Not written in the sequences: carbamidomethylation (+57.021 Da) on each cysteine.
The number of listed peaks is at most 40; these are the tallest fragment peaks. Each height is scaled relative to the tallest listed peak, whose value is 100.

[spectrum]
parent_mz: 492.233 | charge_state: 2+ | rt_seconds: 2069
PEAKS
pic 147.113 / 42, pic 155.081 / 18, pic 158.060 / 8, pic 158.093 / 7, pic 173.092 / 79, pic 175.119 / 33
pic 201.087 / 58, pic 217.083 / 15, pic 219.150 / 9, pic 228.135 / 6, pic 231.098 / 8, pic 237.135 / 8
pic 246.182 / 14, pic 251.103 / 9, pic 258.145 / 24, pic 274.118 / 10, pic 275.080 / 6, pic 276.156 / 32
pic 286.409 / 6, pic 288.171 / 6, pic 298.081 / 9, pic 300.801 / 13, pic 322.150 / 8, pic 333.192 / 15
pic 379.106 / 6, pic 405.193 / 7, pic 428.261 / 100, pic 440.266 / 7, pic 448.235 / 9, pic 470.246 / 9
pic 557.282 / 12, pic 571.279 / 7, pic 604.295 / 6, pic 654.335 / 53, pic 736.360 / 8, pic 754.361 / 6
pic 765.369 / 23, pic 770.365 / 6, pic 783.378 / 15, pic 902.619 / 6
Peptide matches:
* AEEPSHWK [confident, 99%]
Modifications: none | Chemical formula: C44H62N12O14 | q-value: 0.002 | Neutral mass: 982.451 Da | Order not fixed by the main ion series: A1-E2
Annotation:
147.113,y1
173.092,a2
201.087,b2
322.150,PSH internal
333.192,y2
470.246,y3
557.282,y4
654.335,y5
765.369,y6-H2O
783.378,y6

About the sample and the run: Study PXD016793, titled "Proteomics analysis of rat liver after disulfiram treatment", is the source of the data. Sample from Rattus norvegicus. Experimental condition: strain: Sprague-Dawley; material: liver; treatment: disulfiram; dose: 100 mg/kg body weight; medium: standard diet; time: 12 weeks. Peptides were generated by digestion with trypsin. Run on Q Exactive, fragmented with HCD.